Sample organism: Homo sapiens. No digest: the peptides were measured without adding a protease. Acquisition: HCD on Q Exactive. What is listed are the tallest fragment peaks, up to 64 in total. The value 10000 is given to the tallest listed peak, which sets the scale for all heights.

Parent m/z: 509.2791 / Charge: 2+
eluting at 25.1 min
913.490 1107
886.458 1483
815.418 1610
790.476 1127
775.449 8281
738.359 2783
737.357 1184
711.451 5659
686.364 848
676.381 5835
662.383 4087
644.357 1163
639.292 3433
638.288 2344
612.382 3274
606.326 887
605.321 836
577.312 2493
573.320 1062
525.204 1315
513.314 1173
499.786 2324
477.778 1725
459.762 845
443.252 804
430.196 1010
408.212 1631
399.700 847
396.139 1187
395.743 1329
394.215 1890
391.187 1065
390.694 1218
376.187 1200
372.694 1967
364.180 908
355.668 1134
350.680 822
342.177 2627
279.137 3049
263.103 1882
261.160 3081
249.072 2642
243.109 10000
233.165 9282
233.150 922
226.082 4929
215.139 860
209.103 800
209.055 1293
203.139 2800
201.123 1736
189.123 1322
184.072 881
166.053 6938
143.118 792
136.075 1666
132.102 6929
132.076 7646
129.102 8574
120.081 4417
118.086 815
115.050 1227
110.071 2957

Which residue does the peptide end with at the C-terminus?
Leucine or isoleucine, written L/I.

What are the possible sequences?
* NQVVRM(ox)AAL	confident, 99%

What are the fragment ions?
132.102 → y1
203.139 → y2
226.082 → b2-NH3
243.109 → b2
342.177 → b3
364.180 → b6-NH3++
372.694 → b6++
399.700 → b7-NH3++
408.212 → b7++
513.314 → y5-CH4SO
577.312 → y5
612.382 → y6-CH4SO
676.381 → y6
711.451 → y7-CH4SO
775.449 → y7
815.418 → b7
886.458 → b8

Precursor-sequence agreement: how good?
The error is -0.1 ppm, given a calculated m/z of 509.2791.